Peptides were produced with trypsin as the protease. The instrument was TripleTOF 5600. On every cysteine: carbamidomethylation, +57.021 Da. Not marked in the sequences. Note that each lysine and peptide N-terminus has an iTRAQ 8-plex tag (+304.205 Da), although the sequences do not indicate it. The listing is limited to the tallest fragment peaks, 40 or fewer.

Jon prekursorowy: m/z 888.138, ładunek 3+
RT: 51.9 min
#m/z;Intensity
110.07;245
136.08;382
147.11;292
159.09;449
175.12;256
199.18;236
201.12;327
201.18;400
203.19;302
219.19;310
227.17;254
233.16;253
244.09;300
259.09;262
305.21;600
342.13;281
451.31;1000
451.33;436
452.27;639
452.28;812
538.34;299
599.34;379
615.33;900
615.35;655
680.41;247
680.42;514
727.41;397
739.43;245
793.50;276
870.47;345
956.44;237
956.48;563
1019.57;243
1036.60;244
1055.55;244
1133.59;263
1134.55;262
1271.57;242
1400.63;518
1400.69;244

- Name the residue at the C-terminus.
  K (lysine).

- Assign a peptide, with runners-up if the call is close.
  {"FYPEDVSEELIQDITQK": "99%"}

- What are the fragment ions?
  {"Imm-Y": 136.08, "b1": 452.28, "b2": 615.35, "y3": 680.42, "y4": 793.50, "b5": 956.48, "y6-17": 1019.57, "y6": 1036.60, "b6": 1055.55, "b9": 1400.63}

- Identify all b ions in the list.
  b1, b2, b5, b6 and b9.

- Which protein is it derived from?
  FERM domain-containing protein (EZR, A0ABI7YAY9), residues 84 to 100.

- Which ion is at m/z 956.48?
  Assignment for m/z 956.48: b5, i.e. the first 5 residues (FYPED), charge 1+.

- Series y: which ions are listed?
  y3, y4 and y6.